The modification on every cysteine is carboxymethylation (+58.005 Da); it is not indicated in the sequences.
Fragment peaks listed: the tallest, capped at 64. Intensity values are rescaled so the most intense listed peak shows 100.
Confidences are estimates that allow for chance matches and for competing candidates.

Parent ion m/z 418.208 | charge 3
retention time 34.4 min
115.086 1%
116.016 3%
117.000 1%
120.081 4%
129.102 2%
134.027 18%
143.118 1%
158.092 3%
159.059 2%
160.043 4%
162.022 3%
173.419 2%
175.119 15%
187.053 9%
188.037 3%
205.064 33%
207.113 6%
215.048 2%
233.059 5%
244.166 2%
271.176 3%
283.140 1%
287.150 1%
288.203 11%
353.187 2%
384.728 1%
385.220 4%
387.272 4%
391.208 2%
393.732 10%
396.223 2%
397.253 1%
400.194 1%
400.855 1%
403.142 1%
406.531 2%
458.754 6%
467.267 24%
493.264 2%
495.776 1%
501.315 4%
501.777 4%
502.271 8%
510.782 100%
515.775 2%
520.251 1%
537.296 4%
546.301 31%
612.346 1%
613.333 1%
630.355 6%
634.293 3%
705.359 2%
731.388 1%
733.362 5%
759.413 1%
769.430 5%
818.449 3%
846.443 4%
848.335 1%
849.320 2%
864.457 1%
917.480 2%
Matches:
#1 CASFRENVLR (confidence 99%)
Modified residues: only the fixed ones
Theoretical neutral mass: 1251.6030 Da
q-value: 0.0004
From protein: Serotransferrin (TF, Q29443)
Protein's organism: Bos taurus
Measured neutral mass: 1251.602 Da
Order not shown by the fragments: none
Peak labels:
imm F 120.081
a1 134.027
y1-NH3 158.092
y1 175.119
a2 205.064
b2-H2O 215.048
b2 233.059
y2-NH3 271.176
y2 288.203
y6-H2O++ 384.728
y6-NH3++ 385.220
y3 387.272
SFR internal 391.208
y6++ 393.732
REN internal 400.194
y7-NH3++ 458.754
y7++ 467.267
y4 501.315
y8-H2O++ 501.777
y8-NH3++ 502.271
y8++ 510.782
SFRE internal 520.251
y9-H2O++ 537.296
y9++ 546.301
y5-H2O 612.346
y5-NH3 613.333
y5 630.355
y6-NH3 769.430
b7-H2O 848.335
b7-NH3 849.320

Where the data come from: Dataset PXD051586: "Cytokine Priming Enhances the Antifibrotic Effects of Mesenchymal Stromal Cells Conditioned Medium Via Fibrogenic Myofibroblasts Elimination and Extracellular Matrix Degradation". The material is from Homo sapiens. Peptides were produced with trypsin as the protease. Run on Orbitrap Fusion.